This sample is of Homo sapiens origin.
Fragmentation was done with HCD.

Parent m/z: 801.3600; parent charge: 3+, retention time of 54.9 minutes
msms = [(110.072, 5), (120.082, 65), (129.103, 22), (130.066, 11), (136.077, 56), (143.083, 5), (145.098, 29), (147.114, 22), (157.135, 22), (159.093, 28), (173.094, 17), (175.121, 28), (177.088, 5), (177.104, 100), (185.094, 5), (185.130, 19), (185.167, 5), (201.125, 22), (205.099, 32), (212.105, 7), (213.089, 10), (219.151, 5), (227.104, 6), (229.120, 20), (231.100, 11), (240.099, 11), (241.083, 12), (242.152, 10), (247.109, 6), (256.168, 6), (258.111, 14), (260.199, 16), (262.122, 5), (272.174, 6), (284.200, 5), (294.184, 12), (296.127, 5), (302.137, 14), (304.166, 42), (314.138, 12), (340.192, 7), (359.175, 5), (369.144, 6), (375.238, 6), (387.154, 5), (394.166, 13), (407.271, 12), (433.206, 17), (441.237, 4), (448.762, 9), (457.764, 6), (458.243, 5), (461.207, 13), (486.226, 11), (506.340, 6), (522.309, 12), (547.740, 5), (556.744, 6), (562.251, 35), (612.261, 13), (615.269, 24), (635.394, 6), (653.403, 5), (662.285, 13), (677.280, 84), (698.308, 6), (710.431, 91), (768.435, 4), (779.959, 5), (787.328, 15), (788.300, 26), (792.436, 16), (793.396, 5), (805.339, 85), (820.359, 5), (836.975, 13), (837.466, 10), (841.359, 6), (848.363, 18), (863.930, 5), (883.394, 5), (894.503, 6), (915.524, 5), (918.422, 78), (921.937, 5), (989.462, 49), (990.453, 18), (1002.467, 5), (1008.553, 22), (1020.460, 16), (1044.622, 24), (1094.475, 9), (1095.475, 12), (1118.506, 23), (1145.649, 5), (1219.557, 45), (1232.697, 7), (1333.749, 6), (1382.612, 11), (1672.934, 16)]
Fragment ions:
y1	175.121
y2	304.166
y3	433.206
y4	562.251
y5	677.280
y6	805.339
y7	918.422
y8	989.462
y9	1118.506
y10	1219.557
y11	1382.612
b2	173.094
b5	486.226
b9	1020.460
y6-H2O	787.328
y6-H2O++	394.166
a2	145.098
a3	242.152
AL-CO internal	157.135
PS internal	185.094
AL internal	185.130
TE-H2O internal	213.089
TE internal	231.100
PSE-H2O internal	296.127
TEA internal	302.137
PSE internal	314.138
PSEF internal	461.207
PSEFSN internal	662.285
F immonium	120.082
Y immonium	136.077
W immonium	159.093
Proposed peptides:
1. TAPSEFSNWYTEALQDEEER [0.99]
Formula: C104H148N26O40
Calculated monoisotopic mass: 2401.0346 Da
Error: +9.8 ppm
Explained intensity: 51%
Source protein: Melanoma-associated antigen B10 (MAGEB10, Q96LZ2)